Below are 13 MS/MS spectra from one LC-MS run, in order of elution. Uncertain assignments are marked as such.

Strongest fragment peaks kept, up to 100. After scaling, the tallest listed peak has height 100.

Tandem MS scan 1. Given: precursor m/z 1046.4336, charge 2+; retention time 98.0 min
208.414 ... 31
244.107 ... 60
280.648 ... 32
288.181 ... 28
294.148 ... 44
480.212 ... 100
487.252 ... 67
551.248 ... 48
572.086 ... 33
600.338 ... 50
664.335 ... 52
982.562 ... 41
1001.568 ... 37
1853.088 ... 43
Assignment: GWTESSNMQDYELAGEM(+15.99)K [high, 90%]
Matched intensity: 63%
Cleavages seen: 5 of 17
Protein match: 1-(5-phosphoribosyl)-5-[(5-phosphoribosylamino)methylideneamino] imidazole-4-carboxamide isomerase (hisA, Q8KF55)
Organism: Chlorobaculum tepidum
Fragment annotation: b2 244.11 | y2 294.15 | y4 480.21 | y5-CH4SO 487.25 | y5 551.25 | y6-CH4SO 600.34 | y6 664.34

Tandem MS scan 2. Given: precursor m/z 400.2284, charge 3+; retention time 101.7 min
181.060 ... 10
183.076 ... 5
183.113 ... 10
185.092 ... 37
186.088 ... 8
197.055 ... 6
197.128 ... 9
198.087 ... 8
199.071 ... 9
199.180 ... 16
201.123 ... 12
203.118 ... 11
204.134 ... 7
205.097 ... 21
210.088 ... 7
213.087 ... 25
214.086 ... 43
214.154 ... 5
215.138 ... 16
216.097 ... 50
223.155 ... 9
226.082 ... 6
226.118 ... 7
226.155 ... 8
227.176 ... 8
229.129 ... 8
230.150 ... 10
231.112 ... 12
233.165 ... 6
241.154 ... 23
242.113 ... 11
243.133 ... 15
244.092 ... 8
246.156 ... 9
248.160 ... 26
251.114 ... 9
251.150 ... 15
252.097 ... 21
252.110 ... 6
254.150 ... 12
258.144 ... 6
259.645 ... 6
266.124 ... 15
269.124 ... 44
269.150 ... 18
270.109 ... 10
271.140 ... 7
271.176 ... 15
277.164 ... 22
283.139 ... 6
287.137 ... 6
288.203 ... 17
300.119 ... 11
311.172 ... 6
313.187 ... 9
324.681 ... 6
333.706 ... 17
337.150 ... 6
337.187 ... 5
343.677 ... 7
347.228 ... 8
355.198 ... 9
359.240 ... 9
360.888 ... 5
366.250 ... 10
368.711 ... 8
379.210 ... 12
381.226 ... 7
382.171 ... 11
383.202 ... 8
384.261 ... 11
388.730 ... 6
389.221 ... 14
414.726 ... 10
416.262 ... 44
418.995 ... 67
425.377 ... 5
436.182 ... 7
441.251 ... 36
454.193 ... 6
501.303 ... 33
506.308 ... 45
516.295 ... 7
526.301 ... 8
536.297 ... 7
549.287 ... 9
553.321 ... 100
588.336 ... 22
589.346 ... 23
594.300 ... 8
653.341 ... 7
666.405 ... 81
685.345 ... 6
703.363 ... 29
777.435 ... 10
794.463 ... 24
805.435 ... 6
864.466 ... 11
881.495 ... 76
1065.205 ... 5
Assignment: FGISQLHQLR [very high, 99%]
Matched intensity: 33%
Cleavages seen: 8 of 9
Protein match: ATP-dependent DNA helicase RecG (recG, Q8KC51)
Organism: Chlorobaculum tepidum
Fragment annotation: b2 205.10 | internal GIS 258.14 | y2-NH3 271.18 | y4(2+) 277.16 | y2 288.20 | y5(2+) 333.71 | internal QLH 379.21 | b7-H2O(2+) 383.20 | y6-NH3(2+) 389.22 | y3 416.26 | y7(2+) 441.25 | y9(2+) 526.30 | y4-NH3 536.30 | y4 553.32 | y5 666.41 | y6-NH3 777.44 | y6 794.46 | y7-NH3 864.47 | y7 881.50

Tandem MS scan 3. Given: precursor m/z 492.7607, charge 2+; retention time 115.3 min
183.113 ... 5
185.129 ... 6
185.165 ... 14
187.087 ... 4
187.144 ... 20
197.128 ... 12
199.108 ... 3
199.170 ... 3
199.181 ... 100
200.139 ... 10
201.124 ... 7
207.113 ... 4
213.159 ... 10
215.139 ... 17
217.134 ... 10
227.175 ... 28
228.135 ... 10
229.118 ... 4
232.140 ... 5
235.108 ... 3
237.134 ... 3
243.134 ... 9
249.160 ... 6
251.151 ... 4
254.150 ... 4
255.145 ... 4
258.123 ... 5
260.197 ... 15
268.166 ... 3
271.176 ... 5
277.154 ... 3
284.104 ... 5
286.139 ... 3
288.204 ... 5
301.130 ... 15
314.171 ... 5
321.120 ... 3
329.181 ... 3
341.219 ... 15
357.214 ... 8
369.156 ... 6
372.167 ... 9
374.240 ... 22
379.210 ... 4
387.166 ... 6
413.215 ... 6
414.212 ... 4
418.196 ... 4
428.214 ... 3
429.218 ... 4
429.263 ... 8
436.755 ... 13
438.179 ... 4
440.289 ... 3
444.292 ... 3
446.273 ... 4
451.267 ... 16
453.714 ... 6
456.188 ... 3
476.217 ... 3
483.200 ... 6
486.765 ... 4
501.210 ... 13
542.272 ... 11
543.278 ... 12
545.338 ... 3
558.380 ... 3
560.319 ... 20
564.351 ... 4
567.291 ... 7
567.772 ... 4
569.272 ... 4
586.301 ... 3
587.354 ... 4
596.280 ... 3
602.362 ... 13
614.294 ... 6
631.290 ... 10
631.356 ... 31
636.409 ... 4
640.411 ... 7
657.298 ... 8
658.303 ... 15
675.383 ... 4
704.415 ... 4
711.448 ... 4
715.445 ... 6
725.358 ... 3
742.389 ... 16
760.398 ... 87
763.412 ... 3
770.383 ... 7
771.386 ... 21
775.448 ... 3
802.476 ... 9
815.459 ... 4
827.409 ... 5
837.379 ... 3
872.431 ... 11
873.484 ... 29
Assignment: LTLDYFGR [high, 90%]
Matched intensity: 9%
Cleavages seen: 5 of 7
Protein match: Histidinol-phosphatase (imp, Q8KCJ1)
Organism: Chlorobaculum tepidum
Fragment annotation: a2 187.14 | b2-H2O 197.13 | b2 215.14 | y2 232.14 | y3 379.21 | y4 542.27 | y5 657.30 | y6 770.38

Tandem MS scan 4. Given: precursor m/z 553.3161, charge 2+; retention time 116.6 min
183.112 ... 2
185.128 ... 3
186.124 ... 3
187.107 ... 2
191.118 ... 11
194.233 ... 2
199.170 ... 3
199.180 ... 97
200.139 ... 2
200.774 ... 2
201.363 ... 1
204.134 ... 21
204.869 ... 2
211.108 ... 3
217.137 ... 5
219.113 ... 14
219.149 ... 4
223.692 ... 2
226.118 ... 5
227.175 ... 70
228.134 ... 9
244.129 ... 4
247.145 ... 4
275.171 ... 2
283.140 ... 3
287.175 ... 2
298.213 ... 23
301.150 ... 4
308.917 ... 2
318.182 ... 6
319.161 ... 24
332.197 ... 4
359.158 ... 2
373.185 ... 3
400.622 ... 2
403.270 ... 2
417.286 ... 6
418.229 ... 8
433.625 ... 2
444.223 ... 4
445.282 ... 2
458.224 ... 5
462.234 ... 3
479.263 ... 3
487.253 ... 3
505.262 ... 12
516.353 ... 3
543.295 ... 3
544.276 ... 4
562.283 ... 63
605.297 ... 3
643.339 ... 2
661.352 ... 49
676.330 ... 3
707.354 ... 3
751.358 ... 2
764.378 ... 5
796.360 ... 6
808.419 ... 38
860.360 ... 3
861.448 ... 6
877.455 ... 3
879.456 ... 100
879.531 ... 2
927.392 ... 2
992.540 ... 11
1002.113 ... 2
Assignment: LLAFVGSVDGK [very high, 99%]
Matched intensity: 85%
Cleavages seen: 9 of 10
Protein match: Porphobilinogen deaminase (hemC, Q8KCJ4)
Organism: Chlorobaculum tepidum
Fragment annotation: internal LA 185.13 | y2-H2O 186.12 | y2-NH3 187.11 | internal AF-CO 191.12 | a2 199.18 | y2 204.13 | internal AF 219.11 | internal FV-CO 219.15 | b2 227.18 | y5-H2O(2+) 244.13 | internal FV 247.15 | b3 298.21 | y3-H2O 301.15 | internal AFV 318.18 | y3 319.16 | internal LAF 332.20 | internal GSVD 359.16 | a4 417.29 | y4 418.23 | b4 445.28 | y5-H2O 487.25 | y5 505.26 | y6-H2O 544.28 | y6 562.28 | y7-H2O 643.34 | y7 661.35 | y8 808.42 | y9-H2O 861.45 | y9 879.46 | y10 992.54
Another precursor seems to contribute: LNIGPMGFAGK, 2+, precursor 552.80. Ions: b2 228.13 | y3 275.17 | y5 479.26 | y7 707.35 | y8 764.38 | y9 877.46

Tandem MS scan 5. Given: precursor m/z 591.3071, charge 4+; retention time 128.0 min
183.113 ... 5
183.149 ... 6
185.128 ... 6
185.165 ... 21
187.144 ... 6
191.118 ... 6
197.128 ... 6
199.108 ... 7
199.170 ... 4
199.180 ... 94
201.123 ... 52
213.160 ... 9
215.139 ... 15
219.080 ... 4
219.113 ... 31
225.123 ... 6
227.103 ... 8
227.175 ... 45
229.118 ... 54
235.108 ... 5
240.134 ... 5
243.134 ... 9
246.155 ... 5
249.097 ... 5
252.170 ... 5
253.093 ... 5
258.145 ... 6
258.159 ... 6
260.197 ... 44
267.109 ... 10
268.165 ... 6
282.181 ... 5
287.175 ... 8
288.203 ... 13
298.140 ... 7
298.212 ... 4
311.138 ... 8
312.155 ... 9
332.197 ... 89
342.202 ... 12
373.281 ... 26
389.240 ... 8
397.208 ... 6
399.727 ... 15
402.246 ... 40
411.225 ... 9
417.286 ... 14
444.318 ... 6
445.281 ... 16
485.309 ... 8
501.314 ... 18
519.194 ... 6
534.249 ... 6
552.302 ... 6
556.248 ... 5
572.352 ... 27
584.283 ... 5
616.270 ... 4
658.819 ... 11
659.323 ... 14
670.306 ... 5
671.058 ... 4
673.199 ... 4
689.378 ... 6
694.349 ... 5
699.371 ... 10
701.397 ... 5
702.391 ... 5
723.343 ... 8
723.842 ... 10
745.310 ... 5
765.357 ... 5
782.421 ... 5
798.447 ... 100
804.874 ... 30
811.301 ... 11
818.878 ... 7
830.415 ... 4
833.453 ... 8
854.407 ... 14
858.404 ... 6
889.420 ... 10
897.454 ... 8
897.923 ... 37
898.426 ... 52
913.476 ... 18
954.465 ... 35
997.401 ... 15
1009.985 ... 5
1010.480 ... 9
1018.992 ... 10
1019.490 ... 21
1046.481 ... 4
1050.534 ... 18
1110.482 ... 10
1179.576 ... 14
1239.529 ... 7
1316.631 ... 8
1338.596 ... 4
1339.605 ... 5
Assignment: LLVELSVYEHEHDPEAVGVAR [very high, 99%]
Matched intensity: 48%
Cleavages seen: 17 of 20
Protein match: RNA polymerase sigma-54 factor (rpoN, Q8KD61)
Organism: Chlorobaculum tepidum
Fragment annotation: a2 199.18 | b2 227.18 | y2 246.16 | internal PEA 298.14 | internal LVE 342.20 | internal PEAV 397.21 | y8(2+) 399.73 | y4 402.25 | y5 501.31 | internal HEHD 519.19 | y6 572.35 | y12(2+) 658.82 | y12(2+) isotope 659.32 | y7 701.40 | y13(2+) 723.34 | y13(2+) isotope 723.84 | y8 798.45 | y14(2+) 804.87 | y15(2+) 854.41 | y16(2+) 897.92 | y16(2+) isotope 898.43 | y9 913.48 | y17(2+) 954.47 | y18-H2O(2+) 1009.99 | y18-NH3(2+) 1010.48 | y18(2+) 1018.99 | y18(2+) isotope 1019.49 | y10 1050.53 | y11 1179.58 | y12 1316.63

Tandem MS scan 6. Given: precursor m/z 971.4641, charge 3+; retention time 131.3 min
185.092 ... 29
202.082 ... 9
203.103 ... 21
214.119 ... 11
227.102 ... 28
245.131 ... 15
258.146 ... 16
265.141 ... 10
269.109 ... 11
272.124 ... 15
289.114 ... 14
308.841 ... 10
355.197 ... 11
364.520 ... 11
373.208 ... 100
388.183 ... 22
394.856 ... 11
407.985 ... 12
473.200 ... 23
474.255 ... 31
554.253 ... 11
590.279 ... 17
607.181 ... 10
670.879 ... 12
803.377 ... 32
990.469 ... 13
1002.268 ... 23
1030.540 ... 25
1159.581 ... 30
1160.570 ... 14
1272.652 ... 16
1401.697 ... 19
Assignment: TTSSNVLMVSTEGGM(+15.99)EIEKVAEETPEK [low, 50%] or TTSSNVLM(+15.99)VSTEGGMEIEKVAEETPEK [low, 40%]
Protein match: Succinate--CoA ligase [ADP-forming] subunit beta (sucC, Q8KFE7)
Organism: Chlorobaculum tepidum
Fragment annotation (top candidate): b2-H2O 185.09 | internal SN 202.08 | b2 203.10 | internal NV 214.12 | internal PE 227.10 | internal LM 245.13 | y2-H2O 258.15 | b3-H2O 272.12 | internal SSN 289.11 | y3-H2O 355.20 | y3 373.21 | internal SSNV 388.18 | b5-H2O 473.20 | y4 474.26 | b6 590.28 | y7 803.38 | y18(2+) 990.47 | y9 1030.54 | y10 1159.58 | y11 1272.65 | y12 1401.70

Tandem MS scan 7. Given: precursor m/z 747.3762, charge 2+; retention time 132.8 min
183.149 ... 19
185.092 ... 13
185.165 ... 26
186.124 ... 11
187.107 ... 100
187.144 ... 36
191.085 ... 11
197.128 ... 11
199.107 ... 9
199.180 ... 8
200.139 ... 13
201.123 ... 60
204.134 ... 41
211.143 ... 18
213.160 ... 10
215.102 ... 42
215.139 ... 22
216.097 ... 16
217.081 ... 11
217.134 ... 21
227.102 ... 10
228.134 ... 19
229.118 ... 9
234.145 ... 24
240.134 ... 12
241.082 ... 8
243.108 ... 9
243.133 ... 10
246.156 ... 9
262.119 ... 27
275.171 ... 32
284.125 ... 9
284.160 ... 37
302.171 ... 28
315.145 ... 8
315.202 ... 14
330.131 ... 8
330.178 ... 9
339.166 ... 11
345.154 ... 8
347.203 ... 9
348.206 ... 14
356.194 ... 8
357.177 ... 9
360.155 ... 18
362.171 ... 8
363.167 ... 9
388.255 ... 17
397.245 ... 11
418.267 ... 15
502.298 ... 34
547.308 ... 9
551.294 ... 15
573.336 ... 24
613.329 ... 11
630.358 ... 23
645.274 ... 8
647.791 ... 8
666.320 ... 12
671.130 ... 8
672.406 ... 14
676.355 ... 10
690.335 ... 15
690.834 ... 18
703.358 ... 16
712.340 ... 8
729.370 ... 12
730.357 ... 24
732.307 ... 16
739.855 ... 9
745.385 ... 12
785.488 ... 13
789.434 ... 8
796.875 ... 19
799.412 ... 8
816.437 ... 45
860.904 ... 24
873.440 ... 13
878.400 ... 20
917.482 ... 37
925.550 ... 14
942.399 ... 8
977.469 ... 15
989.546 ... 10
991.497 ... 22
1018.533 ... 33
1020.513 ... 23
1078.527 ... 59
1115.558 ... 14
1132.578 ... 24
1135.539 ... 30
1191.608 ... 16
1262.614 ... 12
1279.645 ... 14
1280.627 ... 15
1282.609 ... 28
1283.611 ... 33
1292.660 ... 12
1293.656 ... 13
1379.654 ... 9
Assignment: DVFNTTWQNLAGK [very high, 99%]
Matched intensity: 29%
Cleavages seen: 10 of 12
Protein match: Alpha-amylase family protein (CT0340, Q8KFI6)
Organism: Chlorobaculum tepidum
Fragment annotation: y2-H2O 186.12 | a2 187.11 | y2 204.13 | b2 215.10 | y3 275.17 | internal FNT-H2O 345.15 | internal QNL 356.19 | b3 362.17 | internal FNT 363.17 | y4 388.26 | y5 502.30 | y6-NH3 613.33 | y6 630.36 | y7-NH3 799.41 | y7 816.44 | y8 917.48 | y9 1018.53 | y10-NH3 1115.56 | y10 1132.58 | y11-NH3 1262.61 | y11 1279.65
Another precursor seems to contribute: SLTLSSDIEEAISK, 2+, precursor 746.89. Ions: b2 201.12 | y2 234.15 | b3 302.17 | y4 418.27 | y5 547.31 | y6 676.36 | y7 789.43 | y9 991.50 | y10 1078.53 | y11 1191.61 | y12 1292.66

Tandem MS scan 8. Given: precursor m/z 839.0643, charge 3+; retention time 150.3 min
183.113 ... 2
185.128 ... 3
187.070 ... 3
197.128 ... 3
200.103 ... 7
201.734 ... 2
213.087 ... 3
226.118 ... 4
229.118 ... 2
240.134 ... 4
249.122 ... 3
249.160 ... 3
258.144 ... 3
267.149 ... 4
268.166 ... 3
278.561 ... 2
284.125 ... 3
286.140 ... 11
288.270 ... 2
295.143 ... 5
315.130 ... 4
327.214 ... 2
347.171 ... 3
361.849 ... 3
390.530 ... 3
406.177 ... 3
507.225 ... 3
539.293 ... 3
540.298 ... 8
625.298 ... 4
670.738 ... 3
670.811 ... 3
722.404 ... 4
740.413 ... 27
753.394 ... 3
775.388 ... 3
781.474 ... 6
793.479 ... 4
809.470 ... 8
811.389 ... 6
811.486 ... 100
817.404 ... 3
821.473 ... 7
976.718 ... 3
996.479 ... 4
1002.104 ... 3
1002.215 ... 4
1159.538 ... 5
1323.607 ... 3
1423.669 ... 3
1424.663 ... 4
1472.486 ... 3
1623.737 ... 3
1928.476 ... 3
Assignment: VADAQFFLAETYYNEKWYEK [high, 90%]
Matched intensity: 10%
Cleavages seen: 6 of 19
Protein match: Outer membrane lipoprotein BamD-like domain-containing protein (CT0640, Q8KEP6)
Organism: Chlorobaculum tepidum
Fragment annotation: a3 258.14 | b3 286.14 | y4 625.30 | y5 753.39 | y7 996.48 | y8 1159.54 | y12 1623.74

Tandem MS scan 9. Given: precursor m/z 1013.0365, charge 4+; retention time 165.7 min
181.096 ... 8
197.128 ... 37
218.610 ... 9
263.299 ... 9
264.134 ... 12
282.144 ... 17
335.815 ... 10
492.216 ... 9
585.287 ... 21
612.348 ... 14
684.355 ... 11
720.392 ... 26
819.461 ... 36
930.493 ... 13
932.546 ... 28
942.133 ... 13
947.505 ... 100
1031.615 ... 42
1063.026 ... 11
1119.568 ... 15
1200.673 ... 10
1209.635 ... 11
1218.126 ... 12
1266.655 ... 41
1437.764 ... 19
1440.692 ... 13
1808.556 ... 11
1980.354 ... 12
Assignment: VKYDTLVIVPTTIGDPVISNSGIDDGIGYVPTHHNTLK [high, 90%]
Matched intensity: 67%
Cleavages seen: 10 of 37
Protein match: Sulfide dehydrogenase, flavoprotein subunit, putative (CT1025, Q8KDM1)
Organism: Chlorobaculum tepidum
Fragment annotation: internal VP 197.13 | internal PTTIGD 585.29 | y5 612.35 | b6 720.39 | b7 819.46 | b8 932.55 | y8 947.51 | b9 1031.62 | y20(2+) 1063.03 | y21(2+) 1119.57 | y10 1209.64 | y11 1266.66

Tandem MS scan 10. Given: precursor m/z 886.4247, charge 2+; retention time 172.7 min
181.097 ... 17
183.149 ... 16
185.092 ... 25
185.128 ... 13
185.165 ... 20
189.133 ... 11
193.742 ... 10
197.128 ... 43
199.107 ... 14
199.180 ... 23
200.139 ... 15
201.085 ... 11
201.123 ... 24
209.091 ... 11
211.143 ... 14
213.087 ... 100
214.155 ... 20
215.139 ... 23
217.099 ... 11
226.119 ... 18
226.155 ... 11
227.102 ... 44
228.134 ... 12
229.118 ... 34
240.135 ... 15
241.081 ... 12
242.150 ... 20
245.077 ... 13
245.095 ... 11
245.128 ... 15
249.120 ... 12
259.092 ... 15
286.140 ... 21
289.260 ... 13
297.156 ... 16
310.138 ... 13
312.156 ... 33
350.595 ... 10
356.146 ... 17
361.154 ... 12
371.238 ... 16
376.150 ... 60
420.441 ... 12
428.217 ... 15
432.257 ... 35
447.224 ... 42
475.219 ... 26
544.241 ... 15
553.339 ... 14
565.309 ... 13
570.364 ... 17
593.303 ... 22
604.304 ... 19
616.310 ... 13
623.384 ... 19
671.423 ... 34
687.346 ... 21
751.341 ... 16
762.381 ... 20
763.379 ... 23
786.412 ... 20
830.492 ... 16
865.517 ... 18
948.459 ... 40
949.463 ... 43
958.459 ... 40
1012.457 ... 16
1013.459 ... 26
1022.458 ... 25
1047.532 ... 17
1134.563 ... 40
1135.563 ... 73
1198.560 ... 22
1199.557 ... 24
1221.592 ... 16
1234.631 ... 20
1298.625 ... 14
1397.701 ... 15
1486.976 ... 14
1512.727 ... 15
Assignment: VPDYVSVWFEDM(+15.99)IR [high, 90%]
Matched intensity: 22%
Cleavages seen: 5 of 13
Protein match: Glutamate--tRNA ligase (gltX, Q9F724)
Organism: Chlorobaculum tepidum
Fragment annotation: b2 197.13 | b3 312.16 | y3-CH4SO 371.24 | a4 447.22 | b4 475.22 | y6-CH4SO 762.38 | y7-CH4SO 948.46 | y7-CH4SO isotope 949.46 | y7 1012.46 | y8-CH4SO 1047.53 | y9-CH4SO 1134.56 | y9 1198.56 | y9 isotope 1199.56

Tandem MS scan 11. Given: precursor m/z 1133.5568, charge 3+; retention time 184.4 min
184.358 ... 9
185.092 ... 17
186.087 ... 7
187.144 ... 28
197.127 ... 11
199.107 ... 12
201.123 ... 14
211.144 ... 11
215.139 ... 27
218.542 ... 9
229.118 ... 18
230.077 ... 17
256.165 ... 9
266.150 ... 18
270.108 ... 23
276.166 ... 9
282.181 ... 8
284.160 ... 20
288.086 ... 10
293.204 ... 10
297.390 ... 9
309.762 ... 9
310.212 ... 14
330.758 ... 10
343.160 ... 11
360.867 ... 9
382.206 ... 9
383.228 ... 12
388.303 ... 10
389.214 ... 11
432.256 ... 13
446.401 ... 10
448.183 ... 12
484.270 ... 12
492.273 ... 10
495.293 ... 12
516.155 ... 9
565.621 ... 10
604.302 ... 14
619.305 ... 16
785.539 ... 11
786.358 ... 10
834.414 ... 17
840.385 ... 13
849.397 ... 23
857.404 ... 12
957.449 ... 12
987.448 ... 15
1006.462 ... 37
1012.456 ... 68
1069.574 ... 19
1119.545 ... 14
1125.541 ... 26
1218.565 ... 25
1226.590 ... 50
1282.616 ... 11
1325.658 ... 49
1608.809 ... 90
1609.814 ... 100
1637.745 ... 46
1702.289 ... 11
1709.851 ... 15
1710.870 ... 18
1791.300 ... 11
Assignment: TLNDLNDAFVDIAESATPSVVTIYTETEVDR [high, 90%]
Matched intensity: 60%
Cleavages seen: 13 of 30
Protein match: Serine protease (CT1447, Q8KCH4)
Organism: Chlorobaculum tepidum
Fragment annotation: internal PS 185.09 | a2 187.14 | b2-H2O 197.13 | internal TP 199.11 | internal VT 201.12 | b2 215.14 | internal DL 229.12 | internal ND 230.08 | internal PSV-H2O 266.15 | internal PSV 284.16 | internal LND 343.16 | internal PSVV 383.23 | y3 389.21 | internal NDAF 448.18 | y5 619.31 | b7 786.36 | y7 849.40 | b8 857.40 | b9-NH3 987.45 | y8 1012.46 | y9 1125.54 | b11 1218.57 | y10 1226.59 | y11 1325.66 | y14 1608.81 | y14 isotope 1609.81 | y15 1709.85

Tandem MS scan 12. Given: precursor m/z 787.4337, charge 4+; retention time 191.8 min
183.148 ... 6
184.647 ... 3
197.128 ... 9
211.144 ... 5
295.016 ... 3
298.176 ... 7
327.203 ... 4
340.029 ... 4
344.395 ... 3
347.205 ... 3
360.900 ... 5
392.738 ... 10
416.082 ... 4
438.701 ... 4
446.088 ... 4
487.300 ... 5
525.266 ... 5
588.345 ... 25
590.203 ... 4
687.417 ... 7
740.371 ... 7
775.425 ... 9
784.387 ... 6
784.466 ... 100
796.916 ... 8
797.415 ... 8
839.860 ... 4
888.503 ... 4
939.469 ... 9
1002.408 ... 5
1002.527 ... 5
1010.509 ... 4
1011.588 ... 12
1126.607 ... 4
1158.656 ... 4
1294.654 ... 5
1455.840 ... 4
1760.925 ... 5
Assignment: HKSNMELVAQGVANIVSPLFGGIPVTGAIAR [high, 90%]
Matched intensity: 76%
Cleavages seen: 12 of 30
Protein match: Sulfate transporter family protein (CT0714, Q8KEH5)
Organism: Chlorobaculum tepidum
Fragment annotation: internal PL-CO 183.15 | internal PV 197.13 | internal PL 211.14 | internal SPL 298.18 | internal NIV 327.20 | y8(2+) 392.74 | y5 487.30 | y6 588.35 | y7 687.42 | b14(2+) 740.37 | y8 784.47 | b15(2+) 796.92 | b15(2+) isotope 797.42 | b8 939.47 | b9 1010.51 | y11 1011.59 | y12 1158.66 | b12 1294.65 | y15 1455.84 | b17-H2O 1760.93

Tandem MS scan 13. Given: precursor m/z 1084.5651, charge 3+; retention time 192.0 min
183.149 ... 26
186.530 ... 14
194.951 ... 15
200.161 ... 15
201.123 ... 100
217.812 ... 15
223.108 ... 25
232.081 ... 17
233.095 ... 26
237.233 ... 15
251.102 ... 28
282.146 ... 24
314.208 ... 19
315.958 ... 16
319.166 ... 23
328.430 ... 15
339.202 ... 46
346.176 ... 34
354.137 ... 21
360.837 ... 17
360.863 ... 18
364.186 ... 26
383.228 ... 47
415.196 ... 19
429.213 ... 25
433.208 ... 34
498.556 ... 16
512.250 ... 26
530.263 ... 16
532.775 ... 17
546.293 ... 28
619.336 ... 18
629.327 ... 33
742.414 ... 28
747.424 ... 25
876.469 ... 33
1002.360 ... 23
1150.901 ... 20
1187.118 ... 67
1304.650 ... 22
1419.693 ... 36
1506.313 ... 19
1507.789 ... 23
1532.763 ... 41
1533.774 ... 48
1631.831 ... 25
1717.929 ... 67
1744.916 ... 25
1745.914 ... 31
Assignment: SLLSYLSDPPSFTVLVLDADEIEKTELEK [high, 90%]
Matched intensity: 57%
Cleavages seen: 11 of 28
Protein match: DNA polymerase III subunit delta (CT1948, Q8KB46)
Organism: Chlorobaculum tepidum
Fragment annotation: b2 201.12 | internal PPS 282.15 | b3 314.21 | internal LSY-H2O 346.18 | internal LSY 364.19 | b4-H2O 383.23 | internal PPSF 429.21 | internal PSFT 433.21 | internal PPSFT 530.26 | b5-H2O 546.29 | y5 619.34 | internal PPSFTV 629.33 | y6 747.42 | y7 876.47 | y21(2+) 1187.12 | y11 1304.65 | y12 1419.69 | b14 1507.79 | y13 1532.76 | y13 isotope 1533.77 | y14 1631.83 | y15 1744.92 | y15 isotope 1745.91

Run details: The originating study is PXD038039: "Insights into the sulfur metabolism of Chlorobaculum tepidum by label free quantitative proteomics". Sample origin: Chlorobaculum tepidum TLS. Recorded for this sample: material: whole cell lysate; time: 20 hours post incubation. Cleaved with trypsin. The fragmentation method was HCD.